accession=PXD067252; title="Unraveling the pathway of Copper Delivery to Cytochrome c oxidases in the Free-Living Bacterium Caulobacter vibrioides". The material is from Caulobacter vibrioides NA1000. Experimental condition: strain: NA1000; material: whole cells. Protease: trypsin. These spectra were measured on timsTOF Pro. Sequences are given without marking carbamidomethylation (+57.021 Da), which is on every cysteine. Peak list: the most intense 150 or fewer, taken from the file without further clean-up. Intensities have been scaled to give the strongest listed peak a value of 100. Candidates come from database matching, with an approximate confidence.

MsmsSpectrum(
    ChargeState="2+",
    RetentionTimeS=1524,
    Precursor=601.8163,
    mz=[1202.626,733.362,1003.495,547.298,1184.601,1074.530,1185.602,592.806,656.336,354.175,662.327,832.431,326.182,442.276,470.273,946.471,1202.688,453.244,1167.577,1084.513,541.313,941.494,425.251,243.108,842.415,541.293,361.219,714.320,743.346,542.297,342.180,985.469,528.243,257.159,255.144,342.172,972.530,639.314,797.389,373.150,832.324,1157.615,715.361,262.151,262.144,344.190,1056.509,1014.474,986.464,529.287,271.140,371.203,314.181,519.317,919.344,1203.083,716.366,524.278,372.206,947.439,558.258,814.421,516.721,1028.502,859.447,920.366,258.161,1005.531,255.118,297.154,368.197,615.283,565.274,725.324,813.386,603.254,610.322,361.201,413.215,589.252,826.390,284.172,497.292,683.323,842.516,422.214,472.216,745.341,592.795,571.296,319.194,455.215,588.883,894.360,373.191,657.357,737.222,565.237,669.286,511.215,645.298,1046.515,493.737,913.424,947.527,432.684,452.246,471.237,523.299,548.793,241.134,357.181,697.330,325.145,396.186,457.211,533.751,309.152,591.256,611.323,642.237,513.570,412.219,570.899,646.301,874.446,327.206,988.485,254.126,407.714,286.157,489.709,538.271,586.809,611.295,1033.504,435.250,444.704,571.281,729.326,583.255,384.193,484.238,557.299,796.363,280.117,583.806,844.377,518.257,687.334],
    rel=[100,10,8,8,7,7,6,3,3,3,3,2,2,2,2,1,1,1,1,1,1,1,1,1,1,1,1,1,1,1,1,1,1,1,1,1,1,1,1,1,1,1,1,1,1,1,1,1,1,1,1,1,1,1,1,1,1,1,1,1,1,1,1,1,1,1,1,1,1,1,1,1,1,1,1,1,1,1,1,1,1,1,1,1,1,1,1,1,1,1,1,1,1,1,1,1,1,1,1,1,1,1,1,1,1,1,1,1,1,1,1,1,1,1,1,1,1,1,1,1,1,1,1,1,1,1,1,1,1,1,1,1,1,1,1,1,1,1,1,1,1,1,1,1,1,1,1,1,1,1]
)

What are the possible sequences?
KAGNVADWVSR - 0.99

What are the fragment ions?
262.151  y2
361.219  y3
547.298  y4
662.327  y5
733.362  y6
832.431  y7
946.471  y8
1003.495  y9
1074.530  y10
257.159  b3
371.203  b4
470.273  b5
541.313  b6
656.336  b7
842.415  b8
344.190  y3-NH3
529.287  y4-H2O
645.298  y5-NH3
814.421  y7-H2O
407.714  y7-H2O²⁺
493.737  y9-NH3²⁺
354.175  b4-NH3
453.244  b5-NH3
523.299  b6-H2O
524.278  b6-NH3
639.314  b7-NH3
442.276  a5
592.806  prec-H2O²⁺
1202.626  prec
243.108  internal AGN
271.140  internal GNV
373.150  internal ADW
472.216  internal VADW
646.301  y5-NH3 iso1